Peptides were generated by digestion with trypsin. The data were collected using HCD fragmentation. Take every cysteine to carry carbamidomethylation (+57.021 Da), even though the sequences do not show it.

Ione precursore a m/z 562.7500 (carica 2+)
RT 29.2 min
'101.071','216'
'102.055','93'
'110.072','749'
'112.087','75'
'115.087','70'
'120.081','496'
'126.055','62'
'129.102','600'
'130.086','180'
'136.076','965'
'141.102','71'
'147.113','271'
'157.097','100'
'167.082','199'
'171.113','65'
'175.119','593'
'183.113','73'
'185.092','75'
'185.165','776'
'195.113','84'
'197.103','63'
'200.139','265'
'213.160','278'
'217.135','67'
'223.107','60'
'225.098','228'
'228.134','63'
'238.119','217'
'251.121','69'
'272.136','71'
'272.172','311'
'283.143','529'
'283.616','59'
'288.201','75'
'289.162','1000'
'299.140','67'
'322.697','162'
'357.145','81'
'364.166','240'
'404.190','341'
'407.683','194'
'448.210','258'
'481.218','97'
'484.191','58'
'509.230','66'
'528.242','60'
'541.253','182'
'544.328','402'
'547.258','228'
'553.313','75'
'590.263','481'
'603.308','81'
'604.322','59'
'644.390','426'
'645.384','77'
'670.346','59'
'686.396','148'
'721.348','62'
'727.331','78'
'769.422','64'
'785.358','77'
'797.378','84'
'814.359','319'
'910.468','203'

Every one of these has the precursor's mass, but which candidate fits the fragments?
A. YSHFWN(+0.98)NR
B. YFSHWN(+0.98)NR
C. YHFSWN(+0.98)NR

YFSHWN(+0.98)NR (B). Ion matches (b and y): 5 for A, 9 for B and 5 for C.

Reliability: 95%
Annotated peaks:
  110.072 immonium H
  112.087 immonium R-NH3
  120.081 immonium F
  136.076 immonium Y
  175.119 y1+
  197.103 int(SH-CO)
  225.098 int(SH)
  272.136 y2-NH3+
  283.143 a2+
  289.162 y2+
  364.166 y5++
  404.190 y3+
  407.683 y6++
  481.218 y7++
  590.263 y4+
  727.331 y5+
  814.359 y6+